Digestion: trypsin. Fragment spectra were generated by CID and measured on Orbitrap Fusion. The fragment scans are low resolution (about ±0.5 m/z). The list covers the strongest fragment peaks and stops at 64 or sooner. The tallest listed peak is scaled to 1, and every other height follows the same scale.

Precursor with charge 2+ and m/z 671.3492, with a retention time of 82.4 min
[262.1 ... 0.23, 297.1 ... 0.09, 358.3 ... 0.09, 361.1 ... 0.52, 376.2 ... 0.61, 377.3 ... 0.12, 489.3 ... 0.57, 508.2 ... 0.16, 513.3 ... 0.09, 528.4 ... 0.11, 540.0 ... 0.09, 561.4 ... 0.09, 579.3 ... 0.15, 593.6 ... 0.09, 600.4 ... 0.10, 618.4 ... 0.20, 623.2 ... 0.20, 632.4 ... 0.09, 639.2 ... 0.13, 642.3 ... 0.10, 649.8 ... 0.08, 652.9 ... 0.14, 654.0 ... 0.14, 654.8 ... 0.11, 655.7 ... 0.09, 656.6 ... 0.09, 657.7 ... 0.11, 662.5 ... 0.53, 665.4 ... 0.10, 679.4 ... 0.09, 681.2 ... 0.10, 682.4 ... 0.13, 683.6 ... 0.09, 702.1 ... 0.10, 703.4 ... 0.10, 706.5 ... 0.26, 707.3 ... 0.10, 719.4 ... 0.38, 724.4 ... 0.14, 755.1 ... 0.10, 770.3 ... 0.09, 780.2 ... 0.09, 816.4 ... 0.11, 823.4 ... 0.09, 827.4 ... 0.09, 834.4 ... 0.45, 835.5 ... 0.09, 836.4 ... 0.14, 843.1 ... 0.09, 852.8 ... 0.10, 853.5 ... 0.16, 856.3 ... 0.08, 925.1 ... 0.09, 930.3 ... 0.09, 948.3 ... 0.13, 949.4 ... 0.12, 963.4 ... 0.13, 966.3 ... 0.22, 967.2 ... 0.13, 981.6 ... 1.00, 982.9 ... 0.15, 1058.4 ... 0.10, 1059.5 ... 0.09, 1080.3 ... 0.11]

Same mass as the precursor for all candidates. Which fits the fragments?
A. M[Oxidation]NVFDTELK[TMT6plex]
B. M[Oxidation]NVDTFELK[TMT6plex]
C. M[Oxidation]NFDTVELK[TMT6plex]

Answer A: M[Oxidation]NVFDTELK[TMT6plex]. For the b and y ions, the match counts are 14 for A, 10 for B and 8 for C.

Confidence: high
Peak identities: b_2 (262.1), y_1-H2O (358.3), b_3 (361.1), y_1 (376.2), y_1 M+1 (377.3), y_2 (489.3), b_4 (508.2), y_3-H2O (600.4), y_3 (618.4), b_5 (623.2), precursor-H2O(2+) (662.5), y_4 (719.4), b_6 (724.4), y_5 (834.4), y_5 M+1 (835.5), b_7 (853.5), b_8 (966.3), b_8 M+1 (967.2), y_6 (981.6)